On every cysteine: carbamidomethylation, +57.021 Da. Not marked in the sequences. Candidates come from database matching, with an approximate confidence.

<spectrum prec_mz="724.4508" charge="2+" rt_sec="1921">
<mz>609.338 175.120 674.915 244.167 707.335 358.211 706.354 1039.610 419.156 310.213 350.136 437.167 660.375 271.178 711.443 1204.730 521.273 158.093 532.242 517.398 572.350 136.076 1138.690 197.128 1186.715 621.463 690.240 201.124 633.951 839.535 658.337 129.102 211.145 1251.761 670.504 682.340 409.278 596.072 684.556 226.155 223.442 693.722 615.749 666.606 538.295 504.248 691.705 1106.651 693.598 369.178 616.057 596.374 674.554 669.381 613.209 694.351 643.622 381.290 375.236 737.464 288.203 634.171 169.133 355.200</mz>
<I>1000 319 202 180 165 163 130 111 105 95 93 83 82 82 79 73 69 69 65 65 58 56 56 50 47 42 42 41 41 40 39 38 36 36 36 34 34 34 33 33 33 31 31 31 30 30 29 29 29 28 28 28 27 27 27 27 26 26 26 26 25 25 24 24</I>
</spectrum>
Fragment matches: 244.167 y2 +PK | 711.443 y6 | 839.535 y7 +K | 1039.610 y9 +AE | 1138.690 y10 +V | 1251.761 y11 +L | 674.915 y12²⁺ +P | 197.128 b2 +VP | 310.213 b3 +L | 409.278 b4 +V | 737.464 b7 +AEK | 1204.730 b11 | 129.102 y1-H2O | 226.155 y2-H2O | 355.200 y3-H2O | 596.374 y5-H2O | 1186.715 b11-H2O | 169.133 a2
Best hit: VPLVAEKPLKEPK
How sure: near certain
Mods: none
Formula: C68H118N16O18
Calculated mass: 1446.8810 Da
Precursor mass error: +4.2 ppm
Share of listed intensity explained: 25%
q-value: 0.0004
Protein match: Glycine--tRNA ligase (GARS1, P41250)
Taxon: Homo sapiens

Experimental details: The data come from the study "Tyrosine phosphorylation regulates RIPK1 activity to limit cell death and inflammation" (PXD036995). This sample is of Homo sapiens origin. Conditions of this sample: strain: HEK293T; material: cells; genotype: overexpression of Flag-tagged human RIPK1; treatment: anti-Flag pull-down of Flag-RIPK1; extract: anti-Flag immunoprecipitate, in-gel tryptic digest. The sample was digested using trypsin. Instrument = Orbitrap Fusion; fragmentation = HCD.